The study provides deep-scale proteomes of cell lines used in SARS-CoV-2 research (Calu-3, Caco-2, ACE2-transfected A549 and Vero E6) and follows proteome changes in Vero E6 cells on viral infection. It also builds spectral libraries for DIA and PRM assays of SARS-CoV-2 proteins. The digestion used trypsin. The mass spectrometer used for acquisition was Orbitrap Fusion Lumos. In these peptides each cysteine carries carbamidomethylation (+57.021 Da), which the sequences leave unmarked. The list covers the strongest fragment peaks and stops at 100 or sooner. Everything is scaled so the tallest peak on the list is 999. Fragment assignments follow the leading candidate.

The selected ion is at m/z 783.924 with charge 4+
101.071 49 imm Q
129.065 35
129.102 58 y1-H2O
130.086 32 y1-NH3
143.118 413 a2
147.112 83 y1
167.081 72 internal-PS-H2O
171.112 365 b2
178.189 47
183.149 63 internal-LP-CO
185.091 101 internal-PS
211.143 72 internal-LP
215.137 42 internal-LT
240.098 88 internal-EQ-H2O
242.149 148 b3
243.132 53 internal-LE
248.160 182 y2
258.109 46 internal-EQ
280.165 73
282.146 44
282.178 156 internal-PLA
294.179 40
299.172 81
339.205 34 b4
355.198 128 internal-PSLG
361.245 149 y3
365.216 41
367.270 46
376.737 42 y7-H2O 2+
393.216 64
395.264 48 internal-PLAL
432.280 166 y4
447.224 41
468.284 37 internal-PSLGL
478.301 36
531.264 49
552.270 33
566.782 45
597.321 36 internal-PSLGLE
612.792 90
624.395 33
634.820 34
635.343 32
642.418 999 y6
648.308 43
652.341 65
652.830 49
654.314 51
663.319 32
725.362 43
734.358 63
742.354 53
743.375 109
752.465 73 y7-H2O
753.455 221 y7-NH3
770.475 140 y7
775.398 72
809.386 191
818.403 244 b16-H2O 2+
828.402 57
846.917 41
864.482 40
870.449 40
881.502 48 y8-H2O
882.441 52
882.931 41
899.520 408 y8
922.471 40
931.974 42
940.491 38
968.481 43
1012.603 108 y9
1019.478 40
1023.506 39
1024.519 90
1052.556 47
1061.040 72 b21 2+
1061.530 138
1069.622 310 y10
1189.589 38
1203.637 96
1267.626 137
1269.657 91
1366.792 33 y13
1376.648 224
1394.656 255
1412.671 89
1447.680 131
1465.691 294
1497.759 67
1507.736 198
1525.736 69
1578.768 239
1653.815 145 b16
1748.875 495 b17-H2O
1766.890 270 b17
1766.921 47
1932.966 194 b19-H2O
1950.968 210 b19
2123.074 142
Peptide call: AVAPTMSLHGSHLYTSLPSLGLEQPLALTK (prob. 0.99)
Formula: C141H230N36O42S
Calculated mass: 3131.6689 Da
Share of listed intensity explained: 59%
Cleavages seen: 15 of 29
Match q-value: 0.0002
Observed mass: 3131.667 Da